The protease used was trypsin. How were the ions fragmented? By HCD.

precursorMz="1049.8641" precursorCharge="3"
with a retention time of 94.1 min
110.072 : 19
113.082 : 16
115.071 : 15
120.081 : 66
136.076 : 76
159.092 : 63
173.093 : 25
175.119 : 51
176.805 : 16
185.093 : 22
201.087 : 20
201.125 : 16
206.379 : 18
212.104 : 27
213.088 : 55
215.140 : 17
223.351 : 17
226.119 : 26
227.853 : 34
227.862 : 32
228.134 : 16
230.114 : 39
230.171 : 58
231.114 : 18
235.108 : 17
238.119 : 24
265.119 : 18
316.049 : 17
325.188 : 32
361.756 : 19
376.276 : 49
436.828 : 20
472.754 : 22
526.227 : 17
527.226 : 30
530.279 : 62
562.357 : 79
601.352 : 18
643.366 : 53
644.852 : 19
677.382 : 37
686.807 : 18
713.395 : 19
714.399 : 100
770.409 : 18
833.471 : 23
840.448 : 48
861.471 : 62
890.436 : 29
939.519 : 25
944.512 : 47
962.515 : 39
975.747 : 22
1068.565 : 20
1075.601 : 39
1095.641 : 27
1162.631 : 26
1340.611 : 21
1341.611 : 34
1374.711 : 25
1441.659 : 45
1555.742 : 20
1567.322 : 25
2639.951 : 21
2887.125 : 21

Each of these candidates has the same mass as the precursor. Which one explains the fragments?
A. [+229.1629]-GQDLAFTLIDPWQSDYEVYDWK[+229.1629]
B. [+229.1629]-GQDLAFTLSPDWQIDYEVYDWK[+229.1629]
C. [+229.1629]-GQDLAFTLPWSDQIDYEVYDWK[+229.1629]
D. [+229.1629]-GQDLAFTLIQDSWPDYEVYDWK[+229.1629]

B = [+229.1629]-GQDLAFTLSPDWQIDYEVYDWK[+229.1629].

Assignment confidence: very strong, 99%
Marked peaks: b5 (714.399), y2 (562.357), immonium Y (136.076), immonium F (120.081), immonium W (159.092), b6 (861.471), b3 (530.279), cleaved tag (230.171), int PD (213.088), b4 (643.366), y1 (376.276), y4 (840.448), b7-H2O (944.512), b7 (962.515), b8 (1075.601), y3 (677.382), int PDWQ (527.226), b9 (1162.631), b11 (1374.711), y5 (939.519), a6 (833.471), int SP (185.093), y6 (1068.565), int TL (215.140), int LS (201.125)